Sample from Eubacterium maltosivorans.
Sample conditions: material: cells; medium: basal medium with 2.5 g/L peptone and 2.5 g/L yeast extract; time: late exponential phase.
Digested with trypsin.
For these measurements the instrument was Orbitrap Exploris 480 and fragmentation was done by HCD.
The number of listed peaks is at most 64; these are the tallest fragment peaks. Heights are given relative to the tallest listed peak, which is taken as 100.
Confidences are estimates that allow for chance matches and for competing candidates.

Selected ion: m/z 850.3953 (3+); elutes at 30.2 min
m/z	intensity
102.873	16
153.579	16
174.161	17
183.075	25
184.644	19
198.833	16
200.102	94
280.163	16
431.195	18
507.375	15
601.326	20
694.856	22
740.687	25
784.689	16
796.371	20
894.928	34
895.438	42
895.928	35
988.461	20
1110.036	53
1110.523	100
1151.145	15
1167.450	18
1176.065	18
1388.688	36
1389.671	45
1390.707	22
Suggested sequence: AQMPFGEPTAMPGDKDFQPLSER
P(correct): 0.60
Measured neutral mass: 2548.164 Da
Annotation:
200.102: b2+
1110.036: y20++
1388.688: y12+
894.928: y16++
183.075: b2-NH3+
694.856: y12++
601.326: y5+
431.195: int(PFGE)